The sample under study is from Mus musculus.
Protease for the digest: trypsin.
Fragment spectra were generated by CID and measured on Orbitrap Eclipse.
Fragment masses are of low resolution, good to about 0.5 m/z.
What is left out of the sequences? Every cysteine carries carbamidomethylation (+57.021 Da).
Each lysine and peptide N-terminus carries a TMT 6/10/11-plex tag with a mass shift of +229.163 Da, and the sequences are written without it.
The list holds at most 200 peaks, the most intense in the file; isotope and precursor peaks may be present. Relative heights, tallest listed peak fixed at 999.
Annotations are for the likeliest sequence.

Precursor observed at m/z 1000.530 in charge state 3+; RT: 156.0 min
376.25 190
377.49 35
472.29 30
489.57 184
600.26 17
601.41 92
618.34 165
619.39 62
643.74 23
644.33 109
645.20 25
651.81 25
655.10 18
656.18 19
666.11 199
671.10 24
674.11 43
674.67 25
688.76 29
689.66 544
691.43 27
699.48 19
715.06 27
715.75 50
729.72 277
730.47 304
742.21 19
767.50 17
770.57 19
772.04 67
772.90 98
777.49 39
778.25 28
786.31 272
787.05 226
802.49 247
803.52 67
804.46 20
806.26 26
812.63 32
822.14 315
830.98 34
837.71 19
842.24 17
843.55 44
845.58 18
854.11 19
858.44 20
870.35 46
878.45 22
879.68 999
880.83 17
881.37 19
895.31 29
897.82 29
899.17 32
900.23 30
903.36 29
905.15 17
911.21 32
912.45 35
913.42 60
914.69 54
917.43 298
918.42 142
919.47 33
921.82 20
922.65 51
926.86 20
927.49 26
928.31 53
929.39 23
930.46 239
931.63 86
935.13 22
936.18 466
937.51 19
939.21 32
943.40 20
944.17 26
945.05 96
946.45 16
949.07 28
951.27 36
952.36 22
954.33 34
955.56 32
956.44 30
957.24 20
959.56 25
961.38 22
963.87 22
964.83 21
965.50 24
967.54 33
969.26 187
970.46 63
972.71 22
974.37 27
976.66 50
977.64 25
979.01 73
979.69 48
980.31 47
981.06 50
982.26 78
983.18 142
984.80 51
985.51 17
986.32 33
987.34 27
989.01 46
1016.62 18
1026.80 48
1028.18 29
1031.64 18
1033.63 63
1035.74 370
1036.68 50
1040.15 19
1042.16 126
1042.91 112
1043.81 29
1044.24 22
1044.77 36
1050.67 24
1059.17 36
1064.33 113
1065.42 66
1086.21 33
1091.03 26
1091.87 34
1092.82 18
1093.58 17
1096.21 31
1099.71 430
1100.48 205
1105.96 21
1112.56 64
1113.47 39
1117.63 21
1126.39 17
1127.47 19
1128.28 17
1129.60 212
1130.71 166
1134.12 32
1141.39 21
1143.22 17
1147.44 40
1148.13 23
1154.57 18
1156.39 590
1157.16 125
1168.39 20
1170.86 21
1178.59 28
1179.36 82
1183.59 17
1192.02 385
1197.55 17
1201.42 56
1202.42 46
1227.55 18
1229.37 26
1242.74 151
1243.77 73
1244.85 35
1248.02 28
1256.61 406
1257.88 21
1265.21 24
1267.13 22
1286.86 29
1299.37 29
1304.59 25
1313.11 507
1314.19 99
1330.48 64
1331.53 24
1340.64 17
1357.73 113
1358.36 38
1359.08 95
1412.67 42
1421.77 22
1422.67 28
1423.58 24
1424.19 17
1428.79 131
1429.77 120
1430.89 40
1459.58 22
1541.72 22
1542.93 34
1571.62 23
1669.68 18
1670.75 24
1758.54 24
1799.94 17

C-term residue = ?
Lysine (K)

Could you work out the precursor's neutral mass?
Subtract 1.00728 from the m/z and multiply the result by 3: 2998.568 Da.

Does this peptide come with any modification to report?
No modification to report.

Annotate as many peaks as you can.
y1 at 376.25; y2 at 489.57; y3 at 618.34; y4 at 689.66; y6 at 930.46; y8 at 1129.60; y9 at 1242.74; y10 at 1357.73; y11 at 1428.79; y16^2+ at 1042.16; b4 at 644.33; b7 at 917.43; b8 at 1064.33; b10^2+ at 666.11; b11^2+ at 729.72; b13^2+ at 822.14; b14^2+ at 879.68; b15^2+ at 936.18; b17^2+ at 1035.74; b19^2+ at 1156.39; b20^2+ at 1192.02; b21^2+ at 1256.61; b22^2+ at 1313.11; b9^2+ or y3-NH3 at 601.41; b12^2+ or y19^3+ at 786.31; y5 or b6 at 802.49; y17^2+ or b18^2+ at 1099.71; y3 isotope at 619.39; b4 isotope at 645.20; b7 isotope at 918.42; y6 isotope at 931.63; b8 isotope at 1065.42; y8 isotope at 1130.71; y9 isotope at 1243.77; y11 isotope at 1429.77

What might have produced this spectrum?
LEGDASDFHEQIADLQAQIAELK
Match probability: 99%

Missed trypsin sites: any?
The peptide contains none.

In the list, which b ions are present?
b4, b7, b8, b10, b11, b13, b14, b15, b17, b19, b20, b21 and b22.

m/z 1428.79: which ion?
Assignment for m/z 1428.79: y11, i.e. the last 11 residues (ADLQAQIAELK), charge 1+.

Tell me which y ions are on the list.
y1, y2, y3, y4, y6, y8, y9, y10, y11 and y16.